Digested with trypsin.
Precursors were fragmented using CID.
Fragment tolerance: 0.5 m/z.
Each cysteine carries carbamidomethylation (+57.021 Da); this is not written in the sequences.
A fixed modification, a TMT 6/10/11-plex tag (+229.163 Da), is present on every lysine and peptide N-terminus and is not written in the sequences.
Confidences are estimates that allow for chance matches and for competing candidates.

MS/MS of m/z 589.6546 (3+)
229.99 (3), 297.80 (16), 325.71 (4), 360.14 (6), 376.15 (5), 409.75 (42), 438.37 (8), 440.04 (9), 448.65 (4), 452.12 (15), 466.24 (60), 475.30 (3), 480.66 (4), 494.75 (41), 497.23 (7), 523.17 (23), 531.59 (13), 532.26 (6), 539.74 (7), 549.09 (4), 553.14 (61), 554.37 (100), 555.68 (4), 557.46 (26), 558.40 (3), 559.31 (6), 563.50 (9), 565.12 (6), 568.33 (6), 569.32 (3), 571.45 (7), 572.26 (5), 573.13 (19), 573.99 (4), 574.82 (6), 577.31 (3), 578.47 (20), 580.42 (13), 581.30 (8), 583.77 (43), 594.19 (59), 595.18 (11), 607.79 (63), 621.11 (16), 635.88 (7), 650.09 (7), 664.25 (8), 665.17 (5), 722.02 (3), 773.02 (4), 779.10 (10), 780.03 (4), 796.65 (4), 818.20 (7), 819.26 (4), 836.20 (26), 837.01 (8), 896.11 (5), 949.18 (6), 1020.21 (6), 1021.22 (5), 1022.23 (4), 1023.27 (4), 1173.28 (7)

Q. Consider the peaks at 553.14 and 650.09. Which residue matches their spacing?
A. The step is 96.95; proline (P) has residue mass 97.05 and matches it.

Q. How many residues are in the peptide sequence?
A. Its length is 16 residues.

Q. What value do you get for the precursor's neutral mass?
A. The neutral mass is 1765.942 Da, from (m/z − 1.00728) × 3.

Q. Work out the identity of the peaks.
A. y6++ = 297.80, b6++ = 409.75, y4 = 440.04, b7++ = 466.24, y10++ = 475.30, b8++ = 494.75, y5 = 497.23, b9++ = 523.17, b3 = 553.14, y12++ = 559.31, p-H2O+++ = 583.77, y6 = 594.19, y6 isotope = 595.18, y13++ = 607.79, b11++ = 635.88, b4 = 650.09, b12++ = 664.25, y8 = 779.10, y8 isotope = 780.03, b6 = 818.20, y9 = 836.20, y9 isotope = 837.01

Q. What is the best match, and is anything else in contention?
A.
1. AHDPPALGGQPGPPAR (prob. 99%)

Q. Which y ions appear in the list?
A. y4, y5, y6, y8, y9, y10, y12 and y13.

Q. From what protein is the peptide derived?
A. Protein Daple (Ccdc88c, Q6VGS5), residues 1695 to 1710 (not unique: other genes encoding it, 1).

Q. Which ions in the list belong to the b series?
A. b3, b4, b6, b7, b8, b9, b11 and b12.

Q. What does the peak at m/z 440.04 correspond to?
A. The peak at m/z 440.04 is assigned to y4, which represents the last 4 residues (PPAR), charge 1+.